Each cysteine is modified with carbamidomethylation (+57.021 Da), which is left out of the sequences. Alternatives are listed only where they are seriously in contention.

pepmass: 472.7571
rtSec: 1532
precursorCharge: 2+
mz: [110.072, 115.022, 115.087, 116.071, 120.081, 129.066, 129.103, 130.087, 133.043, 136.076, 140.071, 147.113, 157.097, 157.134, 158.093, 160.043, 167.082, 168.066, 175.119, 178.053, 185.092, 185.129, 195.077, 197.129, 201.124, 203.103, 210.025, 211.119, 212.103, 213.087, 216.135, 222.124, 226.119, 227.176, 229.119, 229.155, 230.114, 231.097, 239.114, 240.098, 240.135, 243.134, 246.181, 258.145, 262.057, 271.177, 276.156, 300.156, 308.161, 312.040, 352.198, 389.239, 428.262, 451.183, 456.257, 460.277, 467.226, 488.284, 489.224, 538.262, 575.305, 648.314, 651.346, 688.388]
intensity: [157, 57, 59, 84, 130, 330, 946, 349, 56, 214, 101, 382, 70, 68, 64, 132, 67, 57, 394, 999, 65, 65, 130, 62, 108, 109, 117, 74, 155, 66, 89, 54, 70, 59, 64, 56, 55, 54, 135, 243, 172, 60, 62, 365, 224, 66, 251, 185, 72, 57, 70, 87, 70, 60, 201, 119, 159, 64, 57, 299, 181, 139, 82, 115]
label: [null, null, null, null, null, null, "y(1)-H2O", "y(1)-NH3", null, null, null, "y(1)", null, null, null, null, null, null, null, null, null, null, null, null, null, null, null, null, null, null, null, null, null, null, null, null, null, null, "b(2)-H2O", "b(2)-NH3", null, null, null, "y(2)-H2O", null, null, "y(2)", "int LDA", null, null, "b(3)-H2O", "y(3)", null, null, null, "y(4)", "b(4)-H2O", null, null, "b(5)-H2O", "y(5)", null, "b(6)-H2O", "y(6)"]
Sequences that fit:
1. QQLDAIEK (99%)
Mods: none; Formula: C40H69N11O15; Monoisotopic mass: 943.4975 Da; Error: +2.3 ppm; Backbone bonds with an ion: 6 of 7; Organism: Mus musculus; Residues whose order the peaks leave open: none

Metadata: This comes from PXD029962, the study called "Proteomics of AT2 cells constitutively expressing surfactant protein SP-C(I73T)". Source organism: Mus musculus. Proteins were cut into peptides with trypsin. How were the spectra acquired? On Q Exactive HF, using HCD.